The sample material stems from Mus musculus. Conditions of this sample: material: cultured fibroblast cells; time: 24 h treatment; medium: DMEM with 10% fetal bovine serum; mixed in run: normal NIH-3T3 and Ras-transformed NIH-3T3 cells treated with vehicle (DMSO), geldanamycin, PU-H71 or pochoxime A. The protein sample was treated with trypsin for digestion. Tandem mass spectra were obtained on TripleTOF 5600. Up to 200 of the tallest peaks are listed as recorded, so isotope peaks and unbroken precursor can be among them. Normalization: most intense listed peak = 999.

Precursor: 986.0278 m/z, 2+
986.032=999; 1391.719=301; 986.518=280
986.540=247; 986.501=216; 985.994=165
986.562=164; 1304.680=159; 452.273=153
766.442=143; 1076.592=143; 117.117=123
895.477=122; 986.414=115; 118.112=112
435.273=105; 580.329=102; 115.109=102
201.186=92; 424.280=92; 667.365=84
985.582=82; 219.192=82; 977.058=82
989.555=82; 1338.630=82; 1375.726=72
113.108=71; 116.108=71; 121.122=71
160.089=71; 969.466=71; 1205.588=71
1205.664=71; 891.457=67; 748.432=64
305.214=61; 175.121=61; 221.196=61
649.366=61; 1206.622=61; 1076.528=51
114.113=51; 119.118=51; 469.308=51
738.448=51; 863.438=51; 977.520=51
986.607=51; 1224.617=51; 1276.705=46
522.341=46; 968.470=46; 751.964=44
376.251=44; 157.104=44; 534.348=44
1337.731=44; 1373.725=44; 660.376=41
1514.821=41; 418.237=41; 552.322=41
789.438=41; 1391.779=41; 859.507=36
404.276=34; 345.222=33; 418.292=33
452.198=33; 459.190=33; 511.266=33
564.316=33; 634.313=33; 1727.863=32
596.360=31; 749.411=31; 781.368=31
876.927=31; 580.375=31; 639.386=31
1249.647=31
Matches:
1. (+304.21)-FQSVESGANNVVFIR (confidence 99%)
Modified residues: an iTRAQ 8-plex tag on the N-terminus | Calculated monoisotopic mass: 1970.0528 Da | Error: -6.0 ppm | Intensity explained: 53% | Cleavages seen: 10 of 14 | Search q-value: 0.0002 | Source protein: THUMP domain-containing protein 1 (Thumpd1, Q99J36) | Location: 117-131 | Precursor neutral mass: 1970.041 Da | Residues the ladder does not order: G7-N9, N10-V11, F13-I14
Peak assignments: 113.108: reporter | 114.113: reporter | 115.109: reporter | 116.108: reporter | 117.117: reporter | 118.112: reporter | 119.118: reporter | 121.122: reporter | 175.121: y1 | 305.214: tag ion | 418.237: y3-NH3 | 424.280: a1 | 435.273: y3 | 452.273: b1 | 534.348: y4 | 580.329: b2 | 639.386: a3 | 649.366: b3-H2O | 667.365: b3 | 738.448: a4 | 748.432: b4-H2O | 749.411: b4-NH3 | 766.442: b4 | 895.477: b5 | 977.520: parent-NH3++ | 986.032: parent++ | 989.555: y9 | 1076.592: y10 | 1206.622: b9-H2O | 1224.617: b9 | 1304.680: y12 | 1373.725: y13-H2O | 1391.719: y13